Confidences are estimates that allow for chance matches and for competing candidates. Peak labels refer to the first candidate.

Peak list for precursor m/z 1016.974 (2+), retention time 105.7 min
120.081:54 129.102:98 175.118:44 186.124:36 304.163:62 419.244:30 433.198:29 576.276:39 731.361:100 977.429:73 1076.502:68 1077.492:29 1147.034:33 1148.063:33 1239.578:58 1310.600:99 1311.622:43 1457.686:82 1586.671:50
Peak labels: 731.361 is y(6); 1310.600 is y(11); 1457.686 is y(12); 977.429 is y(8); 1076.502 is y(9); 304.163 is y(2); 1239.578 is y(10); 120.081 is imm(F); 175.118 is y(1); 576.276 is b(6); 186.124 is b(2); 433.198 is y(3)
Putative IDs:
  GKGGFEFAYVMDNLAEER (99%)
Molecular formula: C90H133N23O29S
Theoretical neutral mass: 2031.9360 Da
Bonds covered: 10 of 17

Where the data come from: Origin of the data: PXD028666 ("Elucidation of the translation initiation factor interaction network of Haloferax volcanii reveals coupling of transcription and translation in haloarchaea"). Sample organism: Haloferax volcanii. Nickel-chelating Sepharose affinity eluates dialyzed, trypsin digested, C18 desalted; nanoLC on 50 cm C18 column, Orbitrap Velos Pro, data-dependent CID or HCD MS/MS; Proteome Discoverer SEQUEST search. Experimental condition: material: cytoplasmic extract, nickel affinity eluate; extract: His6-tag co-affinity isolation, tryptic digest. Enzyme used for proteolysis: trypsin. Fragmentation: HCD; instrument: LTQ Orbitrap Velos.